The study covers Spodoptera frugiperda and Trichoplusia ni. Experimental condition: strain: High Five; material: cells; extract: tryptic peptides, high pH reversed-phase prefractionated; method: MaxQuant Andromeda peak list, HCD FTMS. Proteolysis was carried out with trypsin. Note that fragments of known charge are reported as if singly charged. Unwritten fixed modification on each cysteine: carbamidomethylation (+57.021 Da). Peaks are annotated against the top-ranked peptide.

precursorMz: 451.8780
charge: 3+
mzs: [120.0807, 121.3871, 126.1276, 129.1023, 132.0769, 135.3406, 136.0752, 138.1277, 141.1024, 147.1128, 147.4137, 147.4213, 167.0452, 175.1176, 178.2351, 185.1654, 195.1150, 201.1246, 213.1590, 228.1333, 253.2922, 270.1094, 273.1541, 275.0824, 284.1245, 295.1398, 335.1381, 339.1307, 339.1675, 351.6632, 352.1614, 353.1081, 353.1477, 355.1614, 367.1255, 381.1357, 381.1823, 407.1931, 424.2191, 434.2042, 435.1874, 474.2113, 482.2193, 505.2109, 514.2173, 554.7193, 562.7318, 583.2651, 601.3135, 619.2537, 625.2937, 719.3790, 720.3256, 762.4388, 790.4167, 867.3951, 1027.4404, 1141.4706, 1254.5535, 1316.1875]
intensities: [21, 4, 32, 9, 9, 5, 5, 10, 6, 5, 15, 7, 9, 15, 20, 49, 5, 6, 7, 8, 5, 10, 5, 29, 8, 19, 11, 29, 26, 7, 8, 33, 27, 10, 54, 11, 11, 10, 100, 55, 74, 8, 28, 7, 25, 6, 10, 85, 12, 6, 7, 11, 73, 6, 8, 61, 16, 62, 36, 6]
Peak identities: 175.1176 is y1 +R, 482.2193 is y3 +FC, 583.2651 is y4 +T, 720.3256 is y5 +H, 867.3951 is y6 +F, 434.2042 is y6²⁺, 514.2173 is y7²⁺ +C, 1141.4706 is y8 +N, 1254.5535 is y9 +L, 213.1590 is b2 +VL, 351.6632 is y5-H2O²⁺, 505.2109 is y7-H2O²⁺, 185.1654 is a2, 228.1333 is internal-LN, 275.0824 is internal-NC, 120.0807 is imm. F
Top candidate: VLNCFHTFCR
Chance of being right: 0.99
Mods: only the fixed ones
Theoretical neutral mass: 1352.6118 Da
Error: +0.3 ppm
Explained intensity: 45%
Cleavages seen: 8 of 9
Observed mass: 1352.612 Da
Order not shown by the fragments: F8-C9